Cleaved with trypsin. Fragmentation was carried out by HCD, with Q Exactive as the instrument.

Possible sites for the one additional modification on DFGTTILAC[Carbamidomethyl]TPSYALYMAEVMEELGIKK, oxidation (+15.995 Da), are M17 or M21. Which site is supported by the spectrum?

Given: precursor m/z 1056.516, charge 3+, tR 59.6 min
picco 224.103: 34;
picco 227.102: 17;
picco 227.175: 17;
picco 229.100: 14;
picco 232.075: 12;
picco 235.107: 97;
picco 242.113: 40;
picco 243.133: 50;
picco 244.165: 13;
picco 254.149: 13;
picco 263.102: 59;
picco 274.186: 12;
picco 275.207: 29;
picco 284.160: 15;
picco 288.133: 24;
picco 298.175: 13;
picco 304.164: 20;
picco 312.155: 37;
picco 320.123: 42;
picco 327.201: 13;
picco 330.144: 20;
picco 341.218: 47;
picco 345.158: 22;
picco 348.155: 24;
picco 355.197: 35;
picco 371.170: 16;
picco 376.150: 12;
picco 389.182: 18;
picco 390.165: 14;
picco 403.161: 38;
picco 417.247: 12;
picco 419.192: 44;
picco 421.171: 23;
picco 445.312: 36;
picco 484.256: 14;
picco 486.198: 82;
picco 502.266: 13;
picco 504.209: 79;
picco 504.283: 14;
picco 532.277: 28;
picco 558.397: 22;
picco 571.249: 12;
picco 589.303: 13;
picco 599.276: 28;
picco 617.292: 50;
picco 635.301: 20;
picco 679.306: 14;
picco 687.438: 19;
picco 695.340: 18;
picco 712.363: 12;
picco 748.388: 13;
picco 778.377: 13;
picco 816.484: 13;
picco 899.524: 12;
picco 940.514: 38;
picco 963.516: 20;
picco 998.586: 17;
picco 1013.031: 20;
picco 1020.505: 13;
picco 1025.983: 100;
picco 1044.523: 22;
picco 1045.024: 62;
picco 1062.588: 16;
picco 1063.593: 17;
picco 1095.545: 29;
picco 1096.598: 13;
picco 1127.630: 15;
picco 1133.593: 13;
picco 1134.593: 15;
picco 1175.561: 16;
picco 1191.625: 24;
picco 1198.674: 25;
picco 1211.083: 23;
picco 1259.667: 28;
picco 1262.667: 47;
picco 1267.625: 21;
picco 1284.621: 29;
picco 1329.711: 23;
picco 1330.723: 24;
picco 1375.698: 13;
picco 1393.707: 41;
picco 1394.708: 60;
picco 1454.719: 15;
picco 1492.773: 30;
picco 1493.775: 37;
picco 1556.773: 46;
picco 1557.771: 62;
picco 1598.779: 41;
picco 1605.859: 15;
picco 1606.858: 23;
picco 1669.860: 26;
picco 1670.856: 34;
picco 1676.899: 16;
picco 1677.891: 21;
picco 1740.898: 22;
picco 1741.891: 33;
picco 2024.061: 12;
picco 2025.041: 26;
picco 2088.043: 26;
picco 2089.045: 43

Result: site M21, DFGTTILAC[Carbamidomethyl]TPSYALYMAEVM[Oxidation]EELGIKK. The evidence from y8 at 963.516, y10 at 1191.625 and y11 at 1262.667 fits M21 and not M17.

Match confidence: 99%
Peak annotations: a2 = 235.107; b5-H2O = 504.209; y13 isotope = 1557.771; y12 isotope = 1394.708; b2 = 263.102; b6-H2O = 617.292; y11 = 1262.667; y13 = 1556.773; int PSYA = 419.192; y18 isotope = 2089.045; b3 = 320.123; y12 = 1393.707; b4-H2O = 403.161; y13-CH4SO isotope = 1493.775; y4 = 445.312; y14 isotope = 1670.856; y15 isotope = 1741.891; y13-CH4SO = 1492.773; y2 = 275.207; int PSYAL = 532.277; y18 = 2088.043; y14 = 1669.860; y11-CH4SO = 1198.674; y12-CH4SO isotope = 1330.723; int PSY = 348.155; y10 = 1191.625; b4 = 421.171; y12-CH4SO = 1329.711; y14-CH4SO isotope = 1606.858; y15 = 1740.898; y18++ = 1044.523; int LAC[Carbamidomethyl] = 345.158; y5 = 558.397; y15-CH4SO isotope = 1677.891; int PSY-H2O = 330.144; y8 = 963.516; b6 = 635.301; y6 = 687.438; int PSYALY = 695.340; y9-CH4SO = 998.586; y9 isotope = 1063.593; y9 = 1062.588; y15-CH4SO = 1676.899; y10-CH4SO = 1127.630; y14-CH4SO = 1605.859; y12-H2O = 1375.698; y7 = 816.484; b7 = 748.388; y8-CH4SO = 899.524; int EVM[Oxidation] = 376.150